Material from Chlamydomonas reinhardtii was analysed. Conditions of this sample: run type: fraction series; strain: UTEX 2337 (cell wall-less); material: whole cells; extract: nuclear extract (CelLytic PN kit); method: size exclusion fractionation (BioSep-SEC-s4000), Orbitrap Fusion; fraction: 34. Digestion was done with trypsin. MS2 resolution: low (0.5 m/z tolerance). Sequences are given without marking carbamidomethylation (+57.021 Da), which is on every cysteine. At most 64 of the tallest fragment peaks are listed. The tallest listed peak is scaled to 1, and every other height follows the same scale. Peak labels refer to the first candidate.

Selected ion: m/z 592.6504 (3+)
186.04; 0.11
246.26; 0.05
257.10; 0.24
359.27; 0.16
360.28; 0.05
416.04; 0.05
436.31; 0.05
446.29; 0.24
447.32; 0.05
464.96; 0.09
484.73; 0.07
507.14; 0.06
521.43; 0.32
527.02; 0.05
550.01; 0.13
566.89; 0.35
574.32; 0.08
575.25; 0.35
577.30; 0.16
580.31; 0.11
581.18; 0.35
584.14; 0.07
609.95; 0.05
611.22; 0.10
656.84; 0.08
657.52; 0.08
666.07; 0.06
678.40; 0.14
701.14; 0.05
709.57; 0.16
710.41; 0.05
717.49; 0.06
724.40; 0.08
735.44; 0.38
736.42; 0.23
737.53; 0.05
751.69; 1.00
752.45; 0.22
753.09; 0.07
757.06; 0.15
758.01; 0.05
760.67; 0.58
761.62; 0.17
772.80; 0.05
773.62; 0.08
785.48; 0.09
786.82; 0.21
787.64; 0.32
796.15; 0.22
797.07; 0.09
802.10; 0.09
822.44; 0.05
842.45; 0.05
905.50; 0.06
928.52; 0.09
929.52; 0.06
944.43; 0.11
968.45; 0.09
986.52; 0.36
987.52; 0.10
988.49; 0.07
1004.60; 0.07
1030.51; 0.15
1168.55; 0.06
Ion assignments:
  246.26 y2 +AR
  359.27 y3 +I
  446.29 y4 +S
  577.30 y5 +M
  678.40 y6 +T
  735.44 y7 +G
  905.50 y9 +GL
  527.02 y10++ +F
  760.67 y15++
  796.15 y16++ +A
  186.04 b2 +NA
  257.10 b3 +A
  611.22 b7
  724.40 b8 +L
  436.31 b9++ +F
  928.52 b10 +G
  464.96 b10++
  521.43 b11++ +L
  550.01 b12++ +G
  666.07 b14++ +TM
  709.57 b15++ +S
  574.32 y11-H2O++
  822.44 y17-H2O++
  656.84 b14-H2O++
  757.06 b16-H2O++
  360.28 y3 isotope
  447.32 y4 isotope
  736.42 y7 isotope
  929.52 b10 isotope
Proposed sequence: NAAPSIGLFGLGTMSIAR (0.99)
PTMs: none
Molecular formula: C78H130N22O23S
Bond coverage: 12 of 17
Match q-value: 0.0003
From protein: Uncharacterized protein (CHLRE_02g081250v5, A0A2K3E0L8)
Protein positions: 345-362
Precursor neutral mass: 1774.929 Da
Order not shown by the fragments: N1-A2, P4-G7, A17-R18